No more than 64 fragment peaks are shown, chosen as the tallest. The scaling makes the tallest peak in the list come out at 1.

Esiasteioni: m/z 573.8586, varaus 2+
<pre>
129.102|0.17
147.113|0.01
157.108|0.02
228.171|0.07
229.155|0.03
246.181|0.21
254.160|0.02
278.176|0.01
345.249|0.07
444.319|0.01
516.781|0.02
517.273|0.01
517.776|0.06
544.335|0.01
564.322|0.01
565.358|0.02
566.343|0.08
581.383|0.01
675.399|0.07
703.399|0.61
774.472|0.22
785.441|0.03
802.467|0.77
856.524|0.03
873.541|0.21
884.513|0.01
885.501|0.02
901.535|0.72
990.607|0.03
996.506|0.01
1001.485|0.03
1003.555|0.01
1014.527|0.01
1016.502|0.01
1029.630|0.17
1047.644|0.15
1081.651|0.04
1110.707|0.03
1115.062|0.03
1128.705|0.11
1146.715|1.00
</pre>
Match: RPALQHVVKV
Confidence in the match: 99%
Formula: C52H91N17O12
Calculated mass: 1145.7033 Da
Mass error: -0.6 ppm
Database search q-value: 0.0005
Protein: Peroxisome assembly protein 12 (PEX12, O00623)
Peak identities: y2 (246.181), y3 (345.249), y4 (444.319), y9 (990.607), b2 (254.160), b5 (566.343), b6 (703.399), b7 (802.467), b8 (901.535), b9 (1029.630), y2-18 (228.171), y2-17 (229.155), b7-17 (785.441), b8-17 (884.513), a6 (675.399), a7 (774.472), a8 (873.541), precursor (1146.715)

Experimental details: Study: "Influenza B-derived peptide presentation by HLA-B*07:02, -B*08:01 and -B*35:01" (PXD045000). The analysed material came from Homo sapiens. Sample conditions: strain: C1R.B*07:02; material: B-lymphoblastoid cells; genotype: transfected with HLA-B*07:02; treatment: uninfected; extract: HLA class I peptides immunopurified with W6/32 antibody; fraction: pool 3. Peptides analyzed as is, no protease digest. Run on Q Exactive.